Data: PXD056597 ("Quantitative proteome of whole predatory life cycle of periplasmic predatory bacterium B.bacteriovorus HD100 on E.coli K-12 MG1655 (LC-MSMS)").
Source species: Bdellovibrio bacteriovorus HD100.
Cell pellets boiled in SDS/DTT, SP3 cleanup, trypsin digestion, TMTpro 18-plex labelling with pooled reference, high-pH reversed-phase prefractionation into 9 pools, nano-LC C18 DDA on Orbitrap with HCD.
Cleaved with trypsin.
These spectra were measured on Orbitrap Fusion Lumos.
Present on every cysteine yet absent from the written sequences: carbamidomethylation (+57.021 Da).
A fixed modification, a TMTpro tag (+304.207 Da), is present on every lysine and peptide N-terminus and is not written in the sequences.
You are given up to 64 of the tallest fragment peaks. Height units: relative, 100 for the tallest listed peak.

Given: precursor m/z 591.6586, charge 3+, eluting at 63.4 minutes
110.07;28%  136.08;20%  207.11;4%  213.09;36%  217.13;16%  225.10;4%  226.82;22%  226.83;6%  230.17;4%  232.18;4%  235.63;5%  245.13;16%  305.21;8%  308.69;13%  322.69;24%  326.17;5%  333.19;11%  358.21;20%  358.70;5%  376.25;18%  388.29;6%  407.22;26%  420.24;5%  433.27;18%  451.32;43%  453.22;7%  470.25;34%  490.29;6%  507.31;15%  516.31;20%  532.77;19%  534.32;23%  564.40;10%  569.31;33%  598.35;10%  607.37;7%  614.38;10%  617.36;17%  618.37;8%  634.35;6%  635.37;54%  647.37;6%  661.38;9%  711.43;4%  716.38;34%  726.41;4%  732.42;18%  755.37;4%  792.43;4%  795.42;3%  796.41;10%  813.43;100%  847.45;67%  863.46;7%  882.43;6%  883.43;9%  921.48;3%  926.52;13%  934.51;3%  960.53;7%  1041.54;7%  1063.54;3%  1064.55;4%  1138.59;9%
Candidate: AGTTPDLPFVHSAR
Confidence in the match: high
Chemical formula: C73[13C]7H126N20[15N]2O23
Theoretical neutral mass: 1771.9542 Da
Error: -0.1 ppm
Backbone bonds with an ion: 11 of 13
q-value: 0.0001
From protein: FHA domain-containing protein (Bd0472, Q6MQJ4)
Residues: 291-304
Protein's organism: Bdellovibrio bacteriovorus
Precursor neutral mass: 1771.954 Da
Order not fixed by the main ion series: S12-R14
What each peak is: imm. H = 110.07 | int. PD = 213.09 | int. PF-CO = 217.13 | int. HS = 225.10 | y4++ = 235.63 | int. PF = 245.13 | tag ion = 305.21 | int. PDL = 326.17 | y3+ = 333.19 | y6++ = 358.70 | b1+ = 376.25 | y7++ = 407.22 | b2+ = 433.27 | y4-NH3+ = 453.22 | y4+ = 470.25 | b3-H2O+ = 516.31 | b3+ = 534.32 | y5+ = 569.31 | a4+ = 607.37 | b4-H2O+ = 617.36 | b4+ = 635.37 | y6+ = 716.38 | b5+ = 732.42 | y7-H2O+ = 795.42 | y7-NH3+ = 796.41 | y7+ = 813.43 | b6+ = 847.45 | y8+ = 926.52 | b7+ = 960.53 | y9+ = 1041.54 | y10+ = 1138.59